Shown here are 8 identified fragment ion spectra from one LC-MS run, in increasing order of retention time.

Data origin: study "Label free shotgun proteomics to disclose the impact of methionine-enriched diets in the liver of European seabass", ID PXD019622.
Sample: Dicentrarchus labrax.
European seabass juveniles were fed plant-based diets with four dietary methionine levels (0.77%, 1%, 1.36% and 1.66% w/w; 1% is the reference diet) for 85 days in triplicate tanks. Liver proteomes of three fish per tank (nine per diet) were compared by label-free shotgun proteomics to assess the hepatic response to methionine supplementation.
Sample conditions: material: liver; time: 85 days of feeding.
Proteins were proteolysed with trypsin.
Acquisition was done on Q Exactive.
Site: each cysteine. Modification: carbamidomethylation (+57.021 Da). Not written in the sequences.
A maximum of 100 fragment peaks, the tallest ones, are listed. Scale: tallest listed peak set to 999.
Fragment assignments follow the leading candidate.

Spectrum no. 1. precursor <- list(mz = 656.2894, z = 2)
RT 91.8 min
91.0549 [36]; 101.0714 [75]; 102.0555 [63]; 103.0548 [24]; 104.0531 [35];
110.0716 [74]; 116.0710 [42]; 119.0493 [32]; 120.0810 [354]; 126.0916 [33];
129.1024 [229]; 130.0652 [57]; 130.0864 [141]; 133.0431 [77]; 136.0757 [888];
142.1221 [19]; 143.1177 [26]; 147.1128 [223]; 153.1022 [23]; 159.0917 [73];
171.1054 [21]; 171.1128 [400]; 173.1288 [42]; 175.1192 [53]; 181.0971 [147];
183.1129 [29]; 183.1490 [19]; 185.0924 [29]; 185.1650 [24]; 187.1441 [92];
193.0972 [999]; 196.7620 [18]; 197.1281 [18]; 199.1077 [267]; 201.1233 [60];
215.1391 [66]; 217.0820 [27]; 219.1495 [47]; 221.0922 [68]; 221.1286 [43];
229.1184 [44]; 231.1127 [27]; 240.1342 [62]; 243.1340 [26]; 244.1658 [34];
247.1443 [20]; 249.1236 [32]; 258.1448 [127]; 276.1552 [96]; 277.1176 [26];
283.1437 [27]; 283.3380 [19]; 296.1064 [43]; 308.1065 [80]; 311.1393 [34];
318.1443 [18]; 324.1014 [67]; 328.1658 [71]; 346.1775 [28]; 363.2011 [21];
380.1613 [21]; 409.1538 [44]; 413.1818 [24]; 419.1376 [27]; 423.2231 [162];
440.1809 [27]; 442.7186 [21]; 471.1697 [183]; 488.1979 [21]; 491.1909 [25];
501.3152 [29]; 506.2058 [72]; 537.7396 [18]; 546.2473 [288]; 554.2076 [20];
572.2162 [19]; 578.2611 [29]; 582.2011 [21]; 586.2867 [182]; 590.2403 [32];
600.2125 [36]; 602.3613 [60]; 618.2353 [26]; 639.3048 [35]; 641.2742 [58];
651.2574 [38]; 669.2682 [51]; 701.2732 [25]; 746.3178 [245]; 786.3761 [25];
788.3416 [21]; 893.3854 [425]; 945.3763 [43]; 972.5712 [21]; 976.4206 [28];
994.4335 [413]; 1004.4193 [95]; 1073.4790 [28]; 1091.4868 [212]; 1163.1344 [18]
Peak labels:
147.1128 y1 +K
276.1552 y2 +E
423.2231 y3 +F
586.2867 y4 +Y
746.3178 y5 +C
893.3854 y6 +F
994.4335 y7 +T
1091.4868 y8 +P
546.2473 y8(2+)
221.0922 b2 +GY
318.1443 b3 +P
129.1024 y1-H2O
130.0864 y1-NH3
258.1448 y2-H2O
976.4206 y7-H2O
1073.4790 y8-H2O
193.0972 a2
171.1128 int PT-CO
181.0971 int PT-H2O
199.1077 int PT
221.1286 int TF-CO
231.1127 int TF-H2O
249.1236 int TF
277.1176 int FE
283.1437 int YF-CO
296.1064 int CY-CO
308.1065 int FC
311.1393 int YF
324.1014 int CY
328.1658 int PTF-H2O
346.1775 int PTF
409.1538 int TFC
440.1809 int YFE
471.1697 int FCY
506.2058 int PTFC
572.2162 int TFCY
600.2125 int CYFE
618.2353 int FCYF
669.2682 int PTFCY
102.0555 immonium E
120.0810 immonium F
133.0431 immonium C(cam)
136.0757 immonium Y
Top hit: GYPTFCYFEK
Estimated confidence: confident

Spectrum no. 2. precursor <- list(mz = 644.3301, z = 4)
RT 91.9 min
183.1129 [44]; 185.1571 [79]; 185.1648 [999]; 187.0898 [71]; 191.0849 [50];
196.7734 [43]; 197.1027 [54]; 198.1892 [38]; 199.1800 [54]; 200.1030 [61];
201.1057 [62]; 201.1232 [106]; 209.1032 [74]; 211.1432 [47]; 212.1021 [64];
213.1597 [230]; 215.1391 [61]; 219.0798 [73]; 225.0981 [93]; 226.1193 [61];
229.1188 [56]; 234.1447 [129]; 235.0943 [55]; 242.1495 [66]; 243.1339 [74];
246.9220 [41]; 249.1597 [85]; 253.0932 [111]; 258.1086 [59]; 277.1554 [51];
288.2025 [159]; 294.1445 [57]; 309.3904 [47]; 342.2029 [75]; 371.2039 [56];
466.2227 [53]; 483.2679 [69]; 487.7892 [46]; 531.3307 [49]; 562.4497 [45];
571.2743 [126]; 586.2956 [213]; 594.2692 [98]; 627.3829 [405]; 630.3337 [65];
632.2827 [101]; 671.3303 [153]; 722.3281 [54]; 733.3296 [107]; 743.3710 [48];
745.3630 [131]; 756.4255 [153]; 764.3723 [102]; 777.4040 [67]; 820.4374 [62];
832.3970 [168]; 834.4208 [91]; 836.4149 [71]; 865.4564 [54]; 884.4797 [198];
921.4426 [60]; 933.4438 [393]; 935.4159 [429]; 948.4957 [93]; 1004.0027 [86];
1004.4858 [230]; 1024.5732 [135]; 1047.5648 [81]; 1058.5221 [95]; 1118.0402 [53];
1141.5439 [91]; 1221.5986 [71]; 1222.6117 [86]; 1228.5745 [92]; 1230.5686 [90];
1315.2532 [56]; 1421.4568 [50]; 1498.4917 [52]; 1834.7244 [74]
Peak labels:
234.1447 y2 +SK
371.2039 y3 +H
632.2827 y5 +TC
733.3296 y6 +T
832.3970 y7 +V
933.4438 y8 +T
1004.4858 y9 +A
1141.5439 y10 +H
571.2743 y10(2+)
1228.5745 y11 +S
764.3723 y13(2+) +LW
745.3630 y19(3+)
213.1597 b2 +IV
1047.5648 b10
185.1648 a2
226.1193 int GAP
342.2029 int DLL
594.2692 int PMHDL
Top hit: IVGAPMHDLLLWSHATVTTCHSK
Estimated confidence: confident

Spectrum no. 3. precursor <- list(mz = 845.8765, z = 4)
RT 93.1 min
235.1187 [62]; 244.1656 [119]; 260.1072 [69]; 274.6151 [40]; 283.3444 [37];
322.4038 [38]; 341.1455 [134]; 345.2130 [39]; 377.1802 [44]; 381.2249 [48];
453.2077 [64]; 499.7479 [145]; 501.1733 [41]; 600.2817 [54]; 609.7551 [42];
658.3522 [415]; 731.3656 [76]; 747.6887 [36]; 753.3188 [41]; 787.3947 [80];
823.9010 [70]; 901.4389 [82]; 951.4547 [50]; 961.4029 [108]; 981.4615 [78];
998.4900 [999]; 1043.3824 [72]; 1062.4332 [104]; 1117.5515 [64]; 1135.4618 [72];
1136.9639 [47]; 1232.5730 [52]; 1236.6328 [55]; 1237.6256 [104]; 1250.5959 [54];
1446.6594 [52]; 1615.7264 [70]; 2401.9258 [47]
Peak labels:
377.1802 y3 +SDR
658.3522 y6 +PAL
787.3947 y7 +E
901.4389 y8 +N
998.4900 y9 +P
499.7479 y9(2+)
747.6887 y19(3+)
260.1072 b3 +GAM
1043.3824 b10
1135.4618 b20(2+)
981.4615 y9-NH3
235.1187 int PH
341.1455 int PNE
Top hit: GAMMGCSNPHPHCQVWASNFLPNEPALSDR
Estimated confidence: fairly confident

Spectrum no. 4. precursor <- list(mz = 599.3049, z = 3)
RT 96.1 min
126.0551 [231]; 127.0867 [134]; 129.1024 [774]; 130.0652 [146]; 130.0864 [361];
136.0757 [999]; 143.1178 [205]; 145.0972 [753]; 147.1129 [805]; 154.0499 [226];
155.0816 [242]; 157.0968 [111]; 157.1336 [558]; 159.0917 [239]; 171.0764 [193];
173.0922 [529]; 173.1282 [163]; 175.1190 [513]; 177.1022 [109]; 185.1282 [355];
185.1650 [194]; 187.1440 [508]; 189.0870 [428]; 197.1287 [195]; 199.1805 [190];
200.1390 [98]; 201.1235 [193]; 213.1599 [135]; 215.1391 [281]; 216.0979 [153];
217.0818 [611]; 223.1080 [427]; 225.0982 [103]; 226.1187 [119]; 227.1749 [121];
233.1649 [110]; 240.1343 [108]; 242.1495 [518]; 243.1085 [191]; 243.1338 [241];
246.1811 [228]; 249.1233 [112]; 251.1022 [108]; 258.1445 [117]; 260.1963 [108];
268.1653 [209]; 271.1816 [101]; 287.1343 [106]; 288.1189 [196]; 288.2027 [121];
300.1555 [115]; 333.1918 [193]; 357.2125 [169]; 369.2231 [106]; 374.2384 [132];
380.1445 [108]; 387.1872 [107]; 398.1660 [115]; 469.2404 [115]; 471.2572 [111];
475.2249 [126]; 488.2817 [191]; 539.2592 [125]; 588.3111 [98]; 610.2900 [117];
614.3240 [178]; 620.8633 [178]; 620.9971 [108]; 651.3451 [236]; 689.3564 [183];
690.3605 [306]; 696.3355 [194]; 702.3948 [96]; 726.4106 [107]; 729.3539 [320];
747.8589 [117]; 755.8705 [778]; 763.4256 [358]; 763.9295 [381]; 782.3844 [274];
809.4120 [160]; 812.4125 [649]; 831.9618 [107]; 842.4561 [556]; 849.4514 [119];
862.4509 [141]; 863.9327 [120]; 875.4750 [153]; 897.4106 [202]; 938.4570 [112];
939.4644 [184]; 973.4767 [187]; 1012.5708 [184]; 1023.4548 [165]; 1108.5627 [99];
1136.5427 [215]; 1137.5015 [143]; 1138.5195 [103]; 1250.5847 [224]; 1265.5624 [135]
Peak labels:
147.1129 y1 +K
246.1811 y2 +V
374.2384 y3 +Q
488.2817 y4 +N
651.3451 y5 +Y
782.3844 y6 +M
897.4106 y7 +D
755.8705 y12(2+)
812.4125 y13(2+) +L
173.0922 b2 +AT
129.1024 y1-H2O
130.0864 y1-NH3
357.2125 y3-NH3
471.2572 y4-NH3
155.0816 b2-H2O
268.1653 b3-H2O
145.0972 a2
136.0757 immonium Y
Top hit: ATLSQRLEDMYNQVK
Estimated confidence: confident

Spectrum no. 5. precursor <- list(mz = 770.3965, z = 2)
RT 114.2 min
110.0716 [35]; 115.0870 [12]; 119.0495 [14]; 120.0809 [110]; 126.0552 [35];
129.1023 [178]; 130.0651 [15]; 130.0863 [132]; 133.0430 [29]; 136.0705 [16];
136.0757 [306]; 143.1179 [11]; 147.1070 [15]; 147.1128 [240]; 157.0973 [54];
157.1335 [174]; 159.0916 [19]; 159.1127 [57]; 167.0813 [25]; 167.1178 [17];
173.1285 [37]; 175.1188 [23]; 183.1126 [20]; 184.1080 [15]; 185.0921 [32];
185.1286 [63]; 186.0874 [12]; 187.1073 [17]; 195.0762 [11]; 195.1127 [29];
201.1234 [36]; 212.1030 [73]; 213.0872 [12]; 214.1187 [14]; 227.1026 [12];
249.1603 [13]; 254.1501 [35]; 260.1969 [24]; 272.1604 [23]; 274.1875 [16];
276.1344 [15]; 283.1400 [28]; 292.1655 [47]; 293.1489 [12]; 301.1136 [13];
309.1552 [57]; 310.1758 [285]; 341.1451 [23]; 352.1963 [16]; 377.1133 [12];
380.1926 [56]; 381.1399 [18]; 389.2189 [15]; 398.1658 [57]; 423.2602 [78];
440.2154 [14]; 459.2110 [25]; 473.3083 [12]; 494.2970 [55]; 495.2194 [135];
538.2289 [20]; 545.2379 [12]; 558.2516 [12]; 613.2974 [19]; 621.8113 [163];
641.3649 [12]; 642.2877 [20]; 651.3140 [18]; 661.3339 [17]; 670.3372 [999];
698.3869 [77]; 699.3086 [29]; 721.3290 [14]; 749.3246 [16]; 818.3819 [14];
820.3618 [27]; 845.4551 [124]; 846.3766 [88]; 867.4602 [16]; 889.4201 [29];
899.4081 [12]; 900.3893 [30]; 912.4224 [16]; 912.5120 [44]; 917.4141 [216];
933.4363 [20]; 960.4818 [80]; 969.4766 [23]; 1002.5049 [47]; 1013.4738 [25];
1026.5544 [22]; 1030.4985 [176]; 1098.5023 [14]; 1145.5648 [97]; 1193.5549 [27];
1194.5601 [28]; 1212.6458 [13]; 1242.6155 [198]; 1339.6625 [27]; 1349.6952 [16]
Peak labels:
147.1128 y1 +K
310.1758 y2 +Y
423.2602 y3 +L
494.2970 y4 +A
641.3649 y5 +F
698.3869 y6 +G
845.4551 y7 +F
960.4818 y8 +D
1145.5648 y10 +NA
1242.6155 y11 +P
621.8113 y11(2+)
1339.6625 y12 +P
670.3372 y12(2+)
201.1234 b2 +LS
129.1023 y1-H2O
130.0863 y1-NH3
292.1655 y2-H2O
293.1489 y2-NH3
613.2974 y11-NH3(2+)
661.3339 y12-H2O(2+)
183.1126 b2-H2O
173.1285 a2
157.0973 int SP-CO
157.1335 int AL-CO
167.0813 int SP-H2O
167.1178 int PP-CO
184.1080 int PN-CO
185.0921 int SP
185.1286 int AL
186.0874 int NA
195.1127 int PP
212.1030 int PN
276.1344 int GFA
283.1400 int PNA
301.1136 int NAD
309.1552 int PPN
380.1926 int PPNA
389.2189 int GFAL
398.1658 int PNAD
495.2194 int PPNAD
545.2379 int PNADF
642.2877 int PPNADF
120.0809 immonium F
136.0757 immonium Y
Top hit: LSPPNADFGFALYK
Estimated confidence: confident

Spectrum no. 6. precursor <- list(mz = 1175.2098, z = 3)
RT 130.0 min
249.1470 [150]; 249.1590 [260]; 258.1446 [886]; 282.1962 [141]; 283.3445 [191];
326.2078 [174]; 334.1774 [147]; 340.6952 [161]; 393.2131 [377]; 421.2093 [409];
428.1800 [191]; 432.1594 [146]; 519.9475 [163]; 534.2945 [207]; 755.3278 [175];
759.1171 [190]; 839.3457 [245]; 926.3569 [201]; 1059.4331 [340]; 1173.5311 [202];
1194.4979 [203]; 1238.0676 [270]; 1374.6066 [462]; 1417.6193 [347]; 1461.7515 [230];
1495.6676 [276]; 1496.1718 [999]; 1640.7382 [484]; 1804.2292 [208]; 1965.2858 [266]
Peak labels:
839.3457 y7
1059.4331 y9 +GY
1640.7382 y14
1173.5311 y20(2+)
1417.6193 y26(2+)
1495.6676 y28(2+) +GV
258.1446 b3 +TGV
421.2093 b4 +Y
534.2945 b5 +I
393.2131 a4
334.1774 int YIG
Top hit: TGVYIGVSGSEAGEAFSRDPEELLGYSMTGCQR
Estimated confidence: fairly confident

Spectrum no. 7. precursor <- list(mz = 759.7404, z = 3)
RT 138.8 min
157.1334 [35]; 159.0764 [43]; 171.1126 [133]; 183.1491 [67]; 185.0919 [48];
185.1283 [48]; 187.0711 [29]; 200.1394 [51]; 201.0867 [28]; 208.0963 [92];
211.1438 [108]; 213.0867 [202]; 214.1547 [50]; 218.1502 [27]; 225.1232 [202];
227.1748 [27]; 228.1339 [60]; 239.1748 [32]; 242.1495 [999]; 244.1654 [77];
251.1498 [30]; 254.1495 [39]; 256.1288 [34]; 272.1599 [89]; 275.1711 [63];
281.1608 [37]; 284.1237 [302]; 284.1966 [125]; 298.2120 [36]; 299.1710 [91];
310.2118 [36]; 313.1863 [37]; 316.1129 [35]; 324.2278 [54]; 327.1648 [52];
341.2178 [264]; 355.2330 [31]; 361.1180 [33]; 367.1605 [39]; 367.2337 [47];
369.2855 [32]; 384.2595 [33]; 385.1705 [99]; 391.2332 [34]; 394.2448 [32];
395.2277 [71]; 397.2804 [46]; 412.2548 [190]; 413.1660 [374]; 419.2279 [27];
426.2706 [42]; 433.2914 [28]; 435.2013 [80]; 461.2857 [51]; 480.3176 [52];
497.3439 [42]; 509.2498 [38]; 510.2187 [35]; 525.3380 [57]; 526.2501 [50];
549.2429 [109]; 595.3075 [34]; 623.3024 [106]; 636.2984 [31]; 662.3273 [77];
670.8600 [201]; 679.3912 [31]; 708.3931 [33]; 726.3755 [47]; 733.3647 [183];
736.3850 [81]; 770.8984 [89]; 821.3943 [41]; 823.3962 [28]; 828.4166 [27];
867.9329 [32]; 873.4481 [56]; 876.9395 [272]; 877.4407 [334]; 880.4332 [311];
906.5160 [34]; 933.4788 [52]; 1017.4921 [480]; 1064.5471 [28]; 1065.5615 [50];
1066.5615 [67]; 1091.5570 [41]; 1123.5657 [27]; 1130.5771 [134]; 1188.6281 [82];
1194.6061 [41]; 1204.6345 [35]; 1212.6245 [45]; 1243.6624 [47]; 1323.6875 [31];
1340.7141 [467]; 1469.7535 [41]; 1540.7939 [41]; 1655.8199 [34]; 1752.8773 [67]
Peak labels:
218.1502 y2 +AK
275.1711 y3 +G
435.2013 y4 +C
549.2429 y5 +N
662.3273 y6 +L
733.3647 y7 +A
880.4332 y8 +F
1017.4921 y9 +H
509.2498 y9(2+)
1130.5771 y10 +I
1243.6624 y11 +L
1340.7141 y12 +P
670.8600 y12(2+)
1469.7535 y13 +E
1540.7939 y14 +A
770.8984 y14(2+)
1655.8199 y15 +D
828.4166 y15(2+)
1752.8773 y16 +P
876.9395 y16(2+)
933.4788 y17(2+) +L
242.1495 b2 +LQ
341.2178 b3 +V
412.2548 b4 +A
525.3380 b5 +L
200.1394 y2-H2O
1323.6875 y12-NH3
726.3755 y13-H2O(2+)
867.9329 y16-H2O(2+)
225.1232 b2-NH3
394.2448 b4-H2O
395.2277 b4-NH3
214.1547 a2
384.2595 a4
497.3439 a5
157.1334 int AL-CO
159.0764 int DA-CO
171.1126 int VA
183.1491 int LP-CO
185.0919 int PD-CO
185.1283 int AL
187.0711 int DA
201.0867 int AE
211.1438 int LP
213.0867 int PD
227.1748 int LI
228.1339 int QV
251.1498 int IH
284.1237 int PDA
284.1966 int VAL
299.1710 int QVA
316.1129 int DAE
324.2278 int PLI
413.1660 int PDAE
461.2857 int PLIH
510.2187 int PDAEP
623.3024 int PDAEPL
679.3912 int PLIHFA
877.4407 y16(2+) M+1
Top hit: LQVALPDAEPLIHFALNCGAK
Estimated confidence: confident

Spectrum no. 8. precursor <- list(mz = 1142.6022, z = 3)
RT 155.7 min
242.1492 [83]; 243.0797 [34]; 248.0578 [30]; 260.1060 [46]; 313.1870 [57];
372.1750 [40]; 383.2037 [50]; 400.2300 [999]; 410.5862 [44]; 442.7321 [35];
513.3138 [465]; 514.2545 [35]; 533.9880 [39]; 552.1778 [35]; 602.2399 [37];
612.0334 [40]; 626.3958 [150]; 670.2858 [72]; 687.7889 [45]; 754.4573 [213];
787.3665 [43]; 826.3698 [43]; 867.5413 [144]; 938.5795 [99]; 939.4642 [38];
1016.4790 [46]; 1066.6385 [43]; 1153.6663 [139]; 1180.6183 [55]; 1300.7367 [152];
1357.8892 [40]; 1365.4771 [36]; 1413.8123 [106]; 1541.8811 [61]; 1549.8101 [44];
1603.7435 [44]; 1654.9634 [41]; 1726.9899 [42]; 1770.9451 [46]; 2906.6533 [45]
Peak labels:
400.2300 y3 +PQR
513.3138 y4 +L
626.3958 y5 +I
754.4573 y6 +Q
867.5413 y7 +I
938.5795 y8 +A
1066.6385 y9 +Q
1153.6663 y10 +S
1300.7367 y11 +F
1413.8123 y12 +L
1541.8811 y13 +Q
1654.9634 y14 +L
372.1750 b3 +ELE
787.3665 b7
1016.4790 b10 +SAA
383.2037 y3-NH3
670.2858 b6-H2O
242.1492 int LQ
260.1060 int MQ
313.1870 int LQA
Top hit: ELEMQGVSAAEAGDLQAALQLFSQAIQILPQR
Estimated confidence: fairly confident